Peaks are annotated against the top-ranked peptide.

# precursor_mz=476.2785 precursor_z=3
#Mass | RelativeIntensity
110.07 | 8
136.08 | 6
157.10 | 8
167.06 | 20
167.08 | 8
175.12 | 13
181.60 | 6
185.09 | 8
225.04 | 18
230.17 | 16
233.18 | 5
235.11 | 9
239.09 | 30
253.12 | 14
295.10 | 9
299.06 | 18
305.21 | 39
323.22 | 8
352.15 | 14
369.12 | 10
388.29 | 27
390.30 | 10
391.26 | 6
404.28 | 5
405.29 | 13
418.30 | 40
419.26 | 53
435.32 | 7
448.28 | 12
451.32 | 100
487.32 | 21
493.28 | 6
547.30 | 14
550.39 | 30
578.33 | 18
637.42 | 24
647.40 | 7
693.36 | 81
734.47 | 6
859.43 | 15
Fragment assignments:
451.32	y1
550.39	y2
637.42	y3
734.47	y4
418.30	b1
578.33	b2
693.36	b3
859.43	b5-H2O
390.30	a1
157.10	PS-CO internal
167.08	PS-H2O internal
185.09	PS internal
305.21	tag ion
Assignment: (+304.21)-LC(+57.02)DPSVK(+304.21) (very strong, 98%)
Modified residues: a TMTpro tag on the N-terminus, carbamidomethylation on C2 and a TMTpro tag on K7
Calculated monoisotopic mass: 1425.8147 Da
Precursor mass error: -0.7 ppm
Intensity explained: 51%
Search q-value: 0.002
Neutral mass: 1425.814 Da

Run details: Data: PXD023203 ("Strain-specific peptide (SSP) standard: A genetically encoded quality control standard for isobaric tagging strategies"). Material from Mus musculus was analysed. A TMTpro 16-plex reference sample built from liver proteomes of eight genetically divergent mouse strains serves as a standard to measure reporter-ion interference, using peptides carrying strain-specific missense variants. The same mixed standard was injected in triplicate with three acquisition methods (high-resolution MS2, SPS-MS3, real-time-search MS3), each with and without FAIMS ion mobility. Sample conditions: material: liver; mixed channels: liver from 8 mouse strains (129S1/SvImJ, A/J, C57BL/6J, CAST/EiJ, NOD/ShiLtJ, NZO/HlLtJ, PWK/PhJ, WSB/EiJ). The peptides result from digestion with trypsin. Precursors were fragmented using HCD; instrument: Orbitrap Eclipse.